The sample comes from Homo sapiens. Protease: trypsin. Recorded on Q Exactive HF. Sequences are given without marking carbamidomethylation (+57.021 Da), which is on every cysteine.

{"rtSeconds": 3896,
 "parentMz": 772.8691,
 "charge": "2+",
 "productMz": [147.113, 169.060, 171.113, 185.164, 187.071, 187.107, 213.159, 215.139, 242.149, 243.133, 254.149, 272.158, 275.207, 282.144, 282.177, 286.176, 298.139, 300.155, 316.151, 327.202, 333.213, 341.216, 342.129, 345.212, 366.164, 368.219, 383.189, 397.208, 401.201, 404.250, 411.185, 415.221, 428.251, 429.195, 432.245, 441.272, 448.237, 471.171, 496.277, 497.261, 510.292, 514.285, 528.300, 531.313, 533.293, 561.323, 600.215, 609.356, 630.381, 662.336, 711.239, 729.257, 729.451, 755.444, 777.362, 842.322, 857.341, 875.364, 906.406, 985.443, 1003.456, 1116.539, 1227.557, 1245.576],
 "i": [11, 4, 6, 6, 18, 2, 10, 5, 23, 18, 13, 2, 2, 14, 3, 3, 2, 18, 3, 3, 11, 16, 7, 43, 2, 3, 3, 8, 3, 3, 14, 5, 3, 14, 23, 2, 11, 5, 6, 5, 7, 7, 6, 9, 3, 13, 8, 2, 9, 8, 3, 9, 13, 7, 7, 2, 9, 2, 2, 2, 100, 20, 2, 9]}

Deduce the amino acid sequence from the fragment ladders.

At charge 2+, a precursor m/z of 772.8691 gives a neutral mass of 1543.724 Da.

y ions, from the C-terminus, starting at water plus a proton (19.018):
y1 147.113: +128.095 = K
y2 275.207: +128.094 = K
y3 404.250: +129.043 = E
y4 533.293: +129.043 = E
y5 662.336: +129.043 = E
y6 777.362: +115.026 = D
y7 906.406: +129.044 = E
y8 1003.456: +97.050 = P
y9 1116.539: +113.083 = L/I
y10 1245.576: +129.037 = E
Mass difference, last y ion to MH+: 299.15 = tentatively L/I + W, order unknown

The b ladder begins at 1.007 (a proton) and is read from the N-terminus:
b? 187.071: +186.064 = tentatively W, or A + D, or E + G, order unknown
b? 300.155: +113.084 = L/I
b? 429.195: +129.040 = E

Sequence with mass gaps: {186.064}LELPEDEEEKK. Leu and Ile weigh the same, so both are written L.

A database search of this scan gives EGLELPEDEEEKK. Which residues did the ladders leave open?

186.064 Da is EG, whose residues add up to 186.064.
Whole peptide: calculated 1543.725 Da, measured 1543.724.

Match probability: 99%
Annotation: y1 +K (147.11), y2 +K (275.21), y3 +E (404.25), y4 +E (533.29), y5 +E (662.34), y6 +D (777.36), y7 +E (906.41), y8 +P (1003.46), y9 +L (1116.54), y10 +E (1245.58), b2 +EG (187.07), b3 +L (300.16), b4 +E (429.20), y8-18 (985.44), b2-18 (169.06), b3-18 (282.14), b4-18 (411.19), a3 (272.16), a4 (401.20), int. GL (171.11), int. LE-28 (215.14), int. LE (243.13), int. PED (342.13), int. PEDE (471.17), int. PEDEE (600.22), int. PEDEEE (729.26)